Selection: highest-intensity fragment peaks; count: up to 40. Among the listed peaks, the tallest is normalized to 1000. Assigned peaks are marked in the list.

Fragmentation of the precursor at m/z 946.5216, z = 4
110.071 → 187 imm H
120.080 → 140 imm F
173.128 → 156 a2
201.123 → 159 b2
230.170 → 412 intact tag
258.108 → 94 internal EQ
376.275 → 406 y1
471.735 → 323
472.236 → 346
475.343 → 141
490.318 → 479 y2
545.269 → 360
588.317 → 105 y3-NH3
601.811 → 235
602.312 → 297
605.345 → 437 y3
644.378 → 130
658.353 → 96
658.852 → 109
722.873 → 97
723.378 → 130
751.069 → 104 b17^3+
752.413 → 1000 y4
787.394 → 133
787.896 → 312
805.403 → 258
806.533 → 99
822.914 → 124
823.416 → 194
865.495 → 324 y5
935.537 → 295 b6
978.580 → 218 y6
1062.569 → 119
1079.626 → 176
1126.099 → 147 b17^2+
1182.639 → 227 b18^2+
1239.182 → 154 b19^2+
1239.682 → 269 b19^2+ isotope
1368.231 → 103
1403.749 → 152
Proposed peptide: SIVDYK[TMT6plex]PNLDLLEQQHQLIQEALIFDNK[TMT6plex]
P(correct): 0.90
Mods: a TMT 6/10/11-plex tag on K6 and a TMT 6/10/11-plex tag on K28
Formula: C166[13C]8H278N40[15N]2O51
Intensity explained: 57%
Bond coverage: 11 of 27
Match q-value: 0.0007
Species: Felis catus
Residues the ladder does not order: S1-I2, V3-K6, P7-Q17, Q20-A22

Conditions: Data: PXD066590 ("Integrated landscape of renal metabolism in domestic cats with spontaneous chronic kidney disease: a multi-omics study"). The origin of the sample is Felis catus. Recorded for this sample: material: kidney medulla. Protease for the digest: trypsin. Run on Orbitrap Fusion Lumos.